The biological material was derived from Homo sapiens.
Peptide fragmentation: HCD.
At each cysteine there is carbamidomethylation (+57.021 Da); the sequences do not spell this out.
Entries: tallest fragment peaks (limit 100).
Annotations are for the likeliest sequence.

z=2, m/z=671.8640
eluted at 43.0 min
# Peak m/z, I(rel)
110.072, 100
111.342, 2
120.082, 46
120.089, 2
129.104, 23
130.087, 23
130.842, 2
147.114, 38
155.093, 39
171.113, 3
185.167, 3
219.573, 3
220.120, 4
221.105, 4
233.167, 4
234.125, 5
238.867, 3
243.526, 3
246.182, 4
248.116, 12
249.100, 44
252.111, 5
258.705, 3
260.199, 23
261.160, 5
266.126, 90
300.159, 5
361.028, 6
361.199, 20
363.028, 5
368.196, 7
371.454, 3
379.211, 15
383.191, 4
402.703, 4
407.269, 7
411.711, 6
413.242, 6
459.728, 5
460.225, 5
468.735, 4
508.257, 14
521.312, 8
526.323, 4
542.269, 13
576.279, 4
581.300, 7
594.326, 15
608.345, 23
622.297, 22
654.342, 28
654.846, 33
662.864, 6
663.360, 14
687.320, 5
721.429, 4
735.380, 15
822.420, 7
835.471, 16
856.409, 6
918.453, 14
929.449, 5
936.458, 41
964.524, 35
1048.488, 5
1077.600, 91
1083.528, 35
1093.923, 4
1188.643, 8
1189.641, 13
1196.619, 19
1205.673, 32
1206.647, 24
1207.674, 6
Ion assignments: 110.072: imm H, 120.082: imm F, 129.104: y1-H2O, 130.087: y1-NH3, 147.114: y1, 233.167: internal-FI-CO, 248.116: b2-H2O, 249.100: b2-NH3, 260.199: y2, 261.160: internal-FI, 266.126: b2, 361.199: b3-H2O, 368.196: b6 2+, 379.211: b3, 402.703: b7-H2O 2+, 407.269: y3, 411.711: b7 2+, 459.728: b8-H2O 2+, 460.225: b8-NH3 2+, 468.735: b8 2+, 508.257: b4, 521.312: y4, 542.269: b9 2+, 594.326: y10-H2O 2+, 608.345: y5, 622.297: b5, 662.864: precursor-H2O 2+, 663.360: precursor-NH3 2+, 721.429: y6, 735.380: b6, 822.420: b7, 835.471: y7, 918.453: b8-H2O, 936.458: b8, 964.524: y8, 1077.600: y9, 1083.528: b9, 1188.643: y10-NH3, 1196.619: b10, 1205.673: y10
Likeliest peptide: HQLENLSNFIK - 99%
Modifications: none | Calculated mass: 1341.7041 Da | Error: +7.0 ppm | Matched intensity: 78% | Cleavages seen: 10 of 10 | Taxon: Homo sapiens | Order not fixed by the main ion series: none